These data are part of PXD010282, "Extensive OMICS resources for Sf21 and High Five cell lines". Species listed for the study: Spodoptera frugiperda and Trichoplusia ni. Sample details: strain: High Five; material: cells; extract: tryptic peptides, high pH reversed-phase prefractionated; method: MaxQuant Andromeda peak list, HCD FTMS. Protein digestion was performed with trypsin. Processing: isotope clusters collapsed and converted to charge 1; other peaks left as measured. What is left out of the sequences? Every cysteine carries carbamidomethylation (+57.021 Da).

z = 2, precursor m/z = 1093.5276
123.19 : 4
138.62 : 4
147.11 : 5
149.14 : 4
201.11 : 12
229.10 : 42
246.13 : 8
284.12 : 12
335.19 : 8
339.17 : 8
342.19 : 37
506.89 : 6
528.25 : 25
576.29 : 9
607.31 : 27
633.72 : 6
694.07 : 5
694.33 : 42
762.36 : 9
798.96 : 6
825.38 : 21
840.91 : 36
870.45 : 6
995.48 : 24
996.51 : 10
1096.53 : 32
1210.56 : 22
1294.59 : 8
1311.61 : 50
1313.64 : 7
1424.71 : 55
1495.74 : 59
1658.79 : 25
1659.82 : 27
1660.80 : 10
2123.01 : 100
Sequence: GEPMIYALTNTGLMSGSQTSK (very high)
Mods: none
Elemental formula: C92H152N24O33S2
Precursor mass error: +0.5 ppm
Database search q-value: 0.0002
From protein: Aladin-like (LOC113499421, A0A7E5W4V7)
Protein positions: 347-367
Species: Trichoplusia ni
Matched peaks:
147.11 y1
335.19 y3
607.31 y6
694.33 y7
825.38 y8
995.48 y10
1096.53 y11
1210.56 y12
1311.61 y13
1424.71 y14
1495.74 y15
1658.79 y16
284.12 b3
528.25 b5
762.36 b7
1294.59 y13-NH3
201.11 internal PM-CO
229.10 internal PM
342.19 internal PMI
576.29 internal PMIYA